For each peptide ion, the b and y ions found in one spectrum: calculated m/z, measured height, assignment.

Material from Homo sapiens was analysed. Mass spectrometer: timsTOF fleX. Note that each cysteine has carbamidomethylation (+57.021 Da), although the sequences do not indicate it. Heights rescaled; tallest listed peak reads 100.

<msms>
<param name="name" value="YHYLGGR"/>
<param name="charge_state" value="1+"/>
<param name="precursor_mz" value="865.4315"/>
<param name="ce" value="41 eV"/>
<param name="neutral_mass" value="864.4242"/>
<mass>402.2459 464.1928 565.3093 577.2769 691.3198</mass>
<rel_int>66.7 51.4 79.2 12.5 100.0</rel_int>
<ion>"y4" "b3" "y5" "b4" "b6"</ion>
</msms>

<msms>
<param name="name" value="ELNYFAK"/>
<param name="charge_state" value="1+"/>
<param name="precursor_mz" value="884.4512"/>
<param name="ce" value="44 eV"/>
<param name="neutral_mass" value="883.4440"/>
<mass>357.1768 365.2183 520.2402 528.2817 642.3246 667.3086 738.3457</mass>
<rel_int>92.1 59.6 50.6 100.0 74.2 76.4 77.5</rel_int>
<ion>"b3" "y3" "b4" "y4" "y5" "b5" "b6"</ion>
</msms>

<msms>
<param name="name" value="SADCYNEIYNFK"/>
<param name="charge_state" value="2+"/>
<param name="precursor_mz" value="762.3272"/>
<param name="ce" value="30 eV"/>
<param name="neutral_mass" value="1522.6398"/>
<mass>408.2242 571.2875 711.2403 813.4141 840.2828 927.4570 1250.5510</mass>
<rel_int>100.0 67.4 79.3 57.6 47.8 32.6 33.7</rel_int>
<ion>"y3" "y4" "b6" "y6" "b7" "y7" "y9"</ion>
</msms>

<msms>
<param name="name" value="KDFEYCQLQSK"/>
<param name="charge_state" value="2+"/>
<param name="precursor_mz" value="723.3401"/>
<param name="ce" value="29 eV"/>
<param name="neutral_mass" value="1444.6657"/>
<mass>234.1448 763.3767 926.4400 971.3928 1055.4827 1084.4768 1202.5510 1317.5780</mass>
<rel_int>100.0 23.9 46.9 52.2 23.9 35.4 54.0 24.8</rel_int>
<ion>"y2" "y6" "y7" "b7" "y8" "b8" "y9" "y10"</ion>
</msms>

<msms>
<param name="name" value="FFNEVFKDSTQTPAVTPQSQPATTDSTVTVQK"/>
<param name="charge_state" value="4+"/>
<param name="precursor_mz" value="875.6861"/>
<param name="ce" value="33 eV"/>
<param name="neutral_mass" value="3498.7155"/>
<mass>574.3559 624.3275 637.2980 762.4356 877.4625 906.9438 1019.4995 1343.6266</mass>
<rel_int>23.7 43.7 60.7 35.5 63.7 100.0 40.7 24.4</rel_int>
<ion>"y5" "y12^2" "b5" "y7" "y8" "b16^2" "b18^2" "b11"</ion>
</msms>

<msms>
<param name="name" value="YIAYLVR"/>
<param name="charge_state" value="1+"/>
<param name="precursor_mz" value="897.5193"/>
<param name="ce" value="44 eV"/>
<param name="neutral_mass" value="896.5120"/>
<mass>277.1547 511.2551 550.3348 621.3719 723.4076</mass>
<rel_int>100.0 85.1 55.2 95.5 37.3</rel_int>
<ion>"b2" "b4" "y4" "y5" "b6"</ion>
</msms>

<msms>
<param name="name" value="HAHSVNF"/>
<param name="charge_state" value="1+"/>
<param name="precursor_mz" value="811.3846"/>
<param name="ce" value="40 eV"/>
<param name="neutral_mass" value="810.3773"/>
<mass>346.1622 433.1942 532.2626 603.2885 646.3056 674.3256</mass>
<rel_int>66.2 34.6 66.9 100.0 74.6 78.5</rel_int>
<ion>"b3" "b4" "b5" "y5" "b6" "y6"</ion>
</msms>

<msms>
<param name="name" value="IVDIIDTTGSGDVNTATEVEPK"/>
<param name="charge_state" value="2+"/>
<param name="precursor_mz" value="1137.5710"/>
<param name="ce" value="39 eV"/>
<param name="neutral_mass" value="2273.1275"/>
<mass>328.1867 373.2082 472.2766 554.3548 773.4039 928.4986 988.4946 1259.6113 1286.6475 1403.6649</mass>
<rel_int>63.8 100.0 46.8 77.6 24.5 51.1 48.9 12.8 29.8 48.9</rel_int>
<ion>"b3" "y3" "y4" "b5" "y7" "b9" "y9" "y12" "b13" "y14"</ion>
</msms>

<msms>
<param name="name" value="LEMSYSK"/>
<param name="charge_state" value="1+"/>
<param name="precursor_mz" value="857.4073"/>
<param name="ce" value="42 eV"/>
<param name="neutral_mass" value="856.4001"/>
<mass>243.1339 374.1744 397.2082 461.2065 484.2402 615.2807 624.2698 711.3018 744.3232</mass>
<rel_int>83.5 70.3 65.9 70.3 84.6 100.0 49.4 81.3 46.1</rel_int>
<ion>"b2" "b3" "y3" "b4" "y4" "y5" "b5" "b6" "y6"</ion>
</msms>